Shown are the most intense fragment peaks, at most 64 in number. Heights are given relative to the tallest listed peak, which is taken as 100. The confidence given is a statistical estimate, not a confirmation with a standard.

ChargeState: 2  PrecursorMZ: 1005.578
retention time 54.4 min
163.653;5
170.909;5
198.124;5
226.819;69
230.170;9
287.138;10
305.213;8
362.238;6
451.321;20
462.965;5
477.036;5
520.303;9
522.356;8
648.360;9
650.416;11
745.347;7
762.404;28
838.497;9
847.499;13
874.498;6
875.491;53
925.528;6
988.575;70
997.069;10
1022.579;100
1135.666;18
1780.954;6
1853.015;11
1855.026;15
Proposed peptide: (+304.21)-GASQNIIPSSTGAAK(+304.21) (prob. 0.99)
Intensity explained: 71%
Cleavages seen: 11 of 14
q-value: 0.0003
Assigned peaks:
intact tag: 305.213
b1: 362.238
y1: 451.321
b3: 520.303
y2: 522.356
b4: 648.360
y4: 650.416
b5: 762.404
y6: 838.497
a6: 847.499
b6: 875.491
y7: 925.528
b7: 988.575
precursor-NH3++: 997.069
y8: 1022.579
y9: 1135.666

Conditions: Digestion was done with trypsin. Instrument = Orbitrap Fusion Lumos.